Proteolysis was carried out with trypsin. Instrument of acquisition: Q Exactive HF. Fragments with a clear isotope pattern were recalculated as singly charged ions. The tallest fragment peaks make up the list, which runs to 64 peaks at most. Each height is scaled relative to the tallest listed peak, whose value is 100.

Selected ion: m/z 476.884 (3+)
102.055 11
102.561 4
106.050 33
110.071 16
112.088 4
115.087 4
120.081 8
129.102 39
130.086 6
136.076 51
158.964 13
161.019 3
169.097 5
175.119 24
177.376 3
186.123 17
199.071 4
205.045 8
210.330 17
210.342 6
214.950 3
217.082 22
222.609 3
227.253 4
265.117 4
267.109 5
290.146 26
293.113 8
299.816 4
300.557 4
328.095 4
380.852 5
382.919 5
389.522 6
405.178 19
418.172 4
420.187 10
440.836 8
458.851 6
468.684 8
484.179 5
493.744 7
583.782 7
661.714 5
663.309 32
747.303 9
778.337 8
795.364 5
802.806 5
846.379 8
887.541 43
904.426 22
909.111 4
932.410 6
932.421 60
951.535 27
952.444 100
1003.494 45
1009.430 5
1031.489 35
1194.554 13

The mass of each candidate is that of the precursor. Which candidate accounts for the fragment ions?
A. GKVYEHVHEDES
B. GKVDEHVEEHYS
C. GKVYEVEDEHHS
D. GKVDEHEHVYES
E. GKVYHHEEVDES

Result: D, GKVDEHEHVYES. Matched b and y ions stand at 3 for A, 2 for B, 2 for C, 6 for D and 3 for E.

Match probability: 99%
Assignments:
ion	m/z
y1	106.050
b2	186.123
b7	795.364
b8	932.421
b9	1031.489
b10	1194.554
y2-H2O	217.082
b2-NH3	169.097
b7-NH3	778.337
a8	904.426
a9	1003.494
immonium E	102.055
immonium H	110.071
immonium Y	136.076